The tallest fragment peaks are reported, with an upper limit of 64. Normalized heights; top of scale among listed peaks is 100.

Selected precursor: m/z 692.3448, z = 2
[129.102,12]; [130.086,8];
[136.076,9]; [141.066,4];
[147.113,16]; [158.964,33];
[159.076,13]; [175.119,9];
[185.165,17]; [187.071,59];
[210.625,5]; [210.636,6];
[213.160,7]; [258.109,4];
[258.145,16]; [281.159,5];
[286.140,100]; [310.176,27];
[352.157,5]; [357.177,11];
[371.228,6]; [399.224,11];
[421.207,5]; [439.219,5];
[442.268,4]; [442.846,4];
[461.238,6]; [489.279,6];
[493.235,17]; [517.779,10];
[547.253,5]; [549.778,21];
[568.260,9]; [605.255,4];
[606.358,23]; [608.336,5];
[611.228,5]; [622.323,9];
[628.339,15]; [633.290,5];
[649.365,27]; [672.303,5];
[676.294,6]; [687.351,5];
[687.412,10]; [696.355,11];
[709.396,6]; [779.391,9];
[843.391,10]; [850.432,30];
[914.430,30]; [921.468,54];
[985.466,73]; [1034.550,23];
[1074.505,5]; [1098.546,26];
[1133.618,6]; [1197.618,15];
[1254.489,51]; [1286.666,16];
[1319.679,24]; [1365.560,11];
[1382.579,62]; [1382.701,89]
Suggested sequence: GEVIAAM(+15.99)KEEYK
P(correct): 99%
PTMs: oxidation on M7 | Precursor mass error: -0.1 ppm | Share of listed intensity explained: 58% | Cleavages seen: 10 of 11 | Protein's organism: Candidatus Nitrosocaldus | Observed mass: 1382.675 Da | Stretches of unproven order: G1-E2
Fragment assignments:
- y1-H2O, 129.102
- y1-NH3, 130.086
- immonium Y, 136.076
- y1, 147.113
- a2, 159.076
- int(VI-CO), 185.165
- b2, 187.071
- int(VI), 213.160
- a3, 258.145
- b3, 286.140
- y2, 310.176
- a4, 371.228
- b4, 399.224
- y3-H2O, 421.207
- y3, 439.219
- y8-CH4SO^2+, 461.238
- y8^2+, 493.235
- y9-CH4SO^2+, 517.779
- y9^2+, 549.778
- y4, 568.260
- y5, 696.355
- y6-CH4SO, 779.391
- y6, 843.391
- y7-CH4SO, 850.432
- y7, 914.430
- y8-CH4SO, 921.468
- y8, 985.466
- y9-CH4SO, 1034.550
- b10, 1074.505
- y9, 1098.546
- y10-CH4SO, 1133.618
- y10, 1197.618

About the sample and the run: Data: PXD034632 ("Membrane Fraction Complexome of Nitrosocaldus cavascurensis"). Sample organism: Candidatus Nitrosocaldus cavascurensis. Recorded for this sample: material: cell membrane fraction; medium: freshwater medium with 1 mM ammonium chloride and 1 mM pyruvate; setting: bioreactor batch culture at 68 °C, pH 7.0; extract: n-dodecyl-beta-D-maltoside solubilized membrane proteins, blue-native PAGE gel bands. The peptides come from proteins digested with trypsin. For these measurements the instrument was Q Exactive HF. Processing: isotope clusters collapsed and converted to charge 1; other peaks left as measured.